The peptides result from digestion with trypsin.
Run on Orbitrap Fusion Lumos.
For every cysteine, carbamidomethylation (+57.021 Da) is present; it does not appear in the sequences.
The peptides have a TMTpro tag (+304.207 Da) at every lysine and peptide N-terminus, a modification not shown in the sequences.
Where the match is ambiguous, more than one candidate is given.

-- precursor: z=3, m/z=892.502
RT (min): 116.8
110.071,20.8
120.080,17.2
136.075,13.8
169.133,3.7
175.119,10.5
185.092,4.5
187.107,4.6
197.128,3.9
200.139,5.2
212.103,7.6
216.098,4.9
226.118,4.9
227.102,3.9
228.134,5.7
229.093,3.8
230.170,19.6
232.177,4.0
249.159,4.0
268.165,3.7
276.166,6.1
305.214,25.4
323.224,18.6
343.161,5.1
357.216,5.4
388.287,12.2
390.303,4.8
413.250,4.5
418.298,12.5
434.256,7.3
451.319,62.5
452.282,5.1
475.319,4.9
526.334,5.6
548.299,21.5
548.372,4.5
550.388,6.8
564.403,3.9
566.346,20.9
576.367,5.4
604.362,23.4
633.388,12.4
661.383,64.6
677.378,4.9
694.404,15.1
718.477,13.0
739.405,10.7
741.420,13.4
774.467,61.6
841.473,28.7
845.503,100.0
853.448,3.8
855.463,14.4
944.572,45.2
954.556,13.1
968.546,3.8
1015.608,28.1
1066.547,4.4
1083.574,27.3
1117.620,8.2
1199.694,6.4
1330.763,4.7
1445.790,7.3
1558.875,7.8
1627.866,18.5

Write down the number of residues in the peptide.
Peptide length = 18 residues.

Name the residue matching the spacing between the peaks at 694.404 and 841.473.
The observed gap, 147.069, agrees with the residue mass of phenylalanine (F), 147.068.

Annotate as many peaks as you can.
{"y1 +K": 451.319, "y2 +D": 566.346, "y3 +Q": 694.404, "y4 +F": 841.473, "y5 +I": 954.556, "y6 +Y": 1117.620, "b1 +E": 434.256, "b2 +N": 548.299, "b3 +I": 661.383, "b4 +I": 774.467, "b5 +A": 845.503, "b6 +V": 944.572, "b7 +A": 1015.608, "b11": 1445.790, "b12 +L": 1558.875, "y3-NH3": 677.378, "b9-H2O": 1199.694, "a3": 633.388, "internal-NI-CO": 200.139, "internal-TN": 216.098, "internal-NI": 228.134, "internal-NN": 229.093, "immonium F": 120.080, "immonium Y": 136.075, "cleaved tag": 305.214}

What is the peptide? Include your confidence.
1) ENIIAVATTNNLYIFQDK, 0.99

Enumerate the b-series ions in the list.
b1, b2, b3, b4, b5, b6, b7, b11 and b12.

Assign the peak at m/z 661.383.
The signal at m/z 661.383 corresponds to b3, namely the first 3 residues (ENI), charge 1+.